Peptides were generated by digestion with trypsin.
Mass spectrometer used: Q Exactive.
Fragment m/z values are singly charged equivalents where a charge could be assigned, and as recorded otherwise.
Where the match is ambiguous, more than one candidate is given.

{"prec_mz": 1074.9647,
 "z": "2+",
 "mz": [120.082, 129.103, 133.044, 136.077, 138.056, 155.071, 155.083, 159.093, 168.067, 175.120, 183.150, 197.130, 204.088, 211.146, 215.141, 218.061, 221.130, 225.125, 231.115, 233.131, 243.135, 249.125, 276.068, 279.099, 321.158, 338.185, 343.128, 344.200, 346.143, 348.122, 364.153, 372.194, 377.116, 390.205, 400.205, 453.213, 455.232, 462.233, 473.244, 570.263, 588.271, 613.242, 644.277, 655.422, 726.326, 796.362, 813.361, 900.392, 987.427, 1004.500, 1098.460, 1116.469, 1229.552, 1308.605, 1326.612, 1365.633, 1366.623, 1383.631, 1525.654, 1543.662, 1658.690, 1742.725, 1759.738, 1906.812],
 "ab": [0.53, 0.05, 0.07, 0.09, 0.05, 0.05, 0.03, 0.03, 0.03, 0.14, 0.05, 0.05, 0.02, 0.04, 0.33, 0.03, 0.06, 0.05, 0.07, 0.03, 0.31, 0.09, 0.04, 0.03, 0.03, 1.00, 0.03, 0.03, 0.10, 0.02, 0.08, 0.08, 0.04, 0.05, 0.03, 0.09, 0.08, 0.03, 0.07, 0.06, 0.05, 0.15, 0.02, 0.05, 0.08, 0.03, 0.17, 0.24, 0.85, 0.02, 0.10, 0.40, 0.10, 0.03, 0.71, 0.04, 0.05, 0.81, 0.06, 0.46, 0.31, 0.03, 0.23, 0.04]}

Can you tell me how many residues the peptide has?
18 residues long.

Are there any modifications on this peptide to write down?
Yes. The peptide carries the following: carbamidomethylation on C6 and carbamidomethylation on C15.

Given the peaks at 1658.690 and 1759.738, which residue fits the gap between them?
The two peaks differ by 101.048; this matches threonine (T), residue mass 101.048.

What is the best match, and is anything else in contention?
1. ELFTDC(cam)GPLESSSLC(cam)DYR 99%

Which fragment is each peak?
y2 338.185, y8 987.427, y12 1383.631, y11 1326.612, immonium F 120.082, y13 1543.662, y9 1116.469, a2 215.141, b2 243.135, y14 1658.690, y7 900.392, y15 1759.738, y6 813.361, y4 613.242, y1 175.120, y9-H2O 1098.460, internal FTD-H2O 346.143, y10 1229.552, immonium Y 136.077, internal FT 249.125, y3 453.213, y5 726.326, b3-H2O 372.194, internal FTD 364.153, b4-H2O 473.244, internal FT-H2O 231.115, immonium C(cam) 133.044, internal FT-CO 221.130, y13-H2O 1525.654, internal PL-CO 183.150, b3 390.205, b2-H2O 225.125, b5-H2O 588.271, internal TDC(cam) 377.116, y16 1906.812, internal PL 211.146, internal DC(cam) 276.068, internal GP 155.083, y2-NH3 321.158, y11-H2O 1308.605, internal C(cam)G 218.061, internal DY 279.099, y15-NH3 1742.725

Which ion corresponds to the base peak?
The peak at m/z 338.185 is assigned to y2, which represents the last 2 residues (YR), charge 1+.

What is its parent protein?
H(+)/Cl(-) exchange transporter 3 (CLCN3, P51790), residues 458 to 475.

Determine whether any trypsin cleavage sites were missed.
No missed cleavages.